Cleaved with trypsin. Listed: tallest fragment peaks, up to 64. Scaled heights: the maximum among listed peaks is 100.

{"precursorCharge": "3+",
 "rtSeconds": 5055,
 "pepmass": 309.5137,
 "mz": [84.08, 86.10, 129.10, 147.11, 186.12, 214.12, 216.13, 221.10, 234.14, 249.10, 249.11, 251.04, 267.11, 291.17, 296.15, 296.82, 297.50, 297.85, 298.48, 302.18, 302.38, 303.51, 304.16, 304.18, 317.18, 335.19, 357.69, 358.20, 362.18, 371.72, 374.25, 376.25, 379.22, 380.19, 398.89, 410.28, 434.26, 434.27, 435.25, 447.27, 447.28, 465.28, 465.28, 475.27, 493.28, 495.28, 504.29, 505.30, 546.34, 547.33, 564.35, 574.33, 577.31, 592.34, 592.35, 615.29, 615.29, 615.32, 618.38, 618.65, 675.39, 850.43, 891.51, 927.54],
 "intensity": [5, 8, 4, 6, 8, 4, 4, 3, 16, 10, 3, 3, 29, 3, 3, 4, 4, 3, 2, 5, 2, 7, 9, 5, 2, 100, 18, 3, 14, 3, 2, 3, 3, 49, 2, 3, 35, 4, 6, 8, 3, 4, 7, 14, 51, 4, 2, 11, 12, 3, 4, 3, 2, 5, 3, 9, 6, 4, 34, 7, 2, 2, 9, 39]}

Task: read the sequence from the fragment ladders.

Converting the precursor at m/z 309.5137 (3+) to neutral mass gives 925.519 Da.

y ions read from the C-terminal end; the starting point is water plus a proton (19.018):
y1 147.11: +128.09 = K
y2 234.14: +87.03 = S
y3 335.19: +101.05 = T
y4 434.26: +99.07 = V
y5 547.33: +113.07 = L/I
Last y -> MH+ (whole peptide): 379.20 = an unassigned stretch

The b ladder begins at 1.007 (a proton) and is read from the N-terminus:
b2 267.11: +266.10 = maybe E + H; order not shown
b3 380.19: +113.08 = L/I
b4 493.28: +113.09 = L/I
b5 592.34: +99.06 = V
Last b -> MH+ - H2O (whole peptide): 316.18 = an unassigned stretch

What the steps support is <gap 266.10>LLVTSK; they leave the rest open. Leu and Ile weigh the same, so both are written L.

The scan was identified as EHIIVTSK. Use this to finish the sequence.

266.10 Da is EH, whose residues add up to 266.102.
Whole peptide: calculated 925.523 Da, measured 925.519.

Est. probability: 0.99
Peak assignments:
y1-H2O: 129.10
y1: 147.11
y2-H2O: 216.13
y2: 234.14
b2-H2O: 249.10
b2: 267.11
precursor-H2O^3+: 303.51
y3-H2O: 317.18
y3: 335.19
b3-H2O: 362.18
b3: 380.19
y4: 434.26
a4: 465.28
b4-H2O: 475.27
b4: 493.28
y5: 547.33
a5: 564.35
b5-H2O: 574.33
b5: 592.34
b6-H2O: 675.39